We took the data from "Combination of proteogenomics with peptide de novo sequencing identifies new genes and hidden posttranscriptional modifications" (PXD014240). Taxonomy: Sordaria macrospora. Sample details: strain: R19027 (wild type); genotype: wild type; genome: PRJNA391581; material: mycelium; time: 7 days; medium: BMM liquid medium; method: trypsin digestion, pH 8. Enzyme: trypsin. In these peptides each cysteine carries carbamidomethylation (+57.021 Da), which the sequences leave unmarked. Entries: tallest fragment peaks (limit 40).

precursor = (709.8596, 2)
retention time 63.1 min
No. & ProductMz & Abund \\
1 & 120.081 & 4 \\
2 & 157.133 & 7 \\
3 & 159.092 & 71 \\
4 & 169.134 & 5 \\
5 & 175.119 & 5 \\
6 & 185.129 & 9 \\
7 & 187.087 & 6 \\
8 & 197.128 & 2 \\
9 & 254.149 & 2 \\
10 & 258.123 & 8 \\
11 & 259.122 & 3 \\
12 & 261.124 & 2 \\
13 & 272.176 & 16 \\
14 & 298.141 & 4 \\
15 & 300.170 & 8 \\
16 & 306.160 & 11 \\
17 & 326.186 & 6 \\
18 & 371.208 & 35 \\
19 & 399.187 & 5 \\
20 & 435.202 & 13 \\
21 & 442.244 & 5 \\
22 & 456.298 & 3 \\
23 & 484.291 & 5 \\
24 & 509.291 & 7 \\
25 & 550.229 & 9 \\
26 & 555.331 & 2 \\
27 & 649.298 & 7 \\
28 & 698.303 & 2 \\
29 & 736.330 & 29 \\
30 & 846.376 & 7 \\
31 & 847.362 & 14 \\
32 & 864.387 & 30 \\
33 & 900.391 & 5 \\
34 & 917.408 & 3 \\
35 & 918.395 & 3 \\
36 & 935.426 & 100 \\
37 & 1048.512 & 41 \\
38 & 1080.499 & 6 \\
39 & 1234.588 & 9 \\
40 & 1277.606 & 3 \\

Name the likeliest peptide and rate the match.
{"LAWLAQSVDEMR": 0.99}

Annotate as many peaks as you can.
157.13 = a2, 159.09 = imm W, 175.12 = y1, 185.13 = b2, 258.12 = internal AW, 272.18 = internal WL-CO, 300.17 = internal WL, 306.16 = y2, 371.21 = b3, 435.20 = y3, 442.24 = internal AWLA, 456.30 = a4, 484.29 = b4, 550.23 = y4, 555.33 = b5, 649.30 = y5, 736.33 = y6, 846.38 = y7-H2O, 847.36 = y7-NH3, 864.39 = y7, 917.41 = y8-H2O, 918.40 = y8-NH3, 935.43 = y8, 1048.51 = y9, 1234.59 = y10

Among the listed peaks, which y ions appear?
y1, y2, y3, y4, y5, y6, y7, y8, y9 and y10.

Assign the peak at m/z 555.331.
m/z 555.331: b5, the first 5 residues (LAWLA), charge 1+.

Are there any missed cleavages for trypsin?
None present.

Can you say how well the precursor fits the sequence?
That is an error of +1.6 ppm, since the calculated m/z is 709.8585.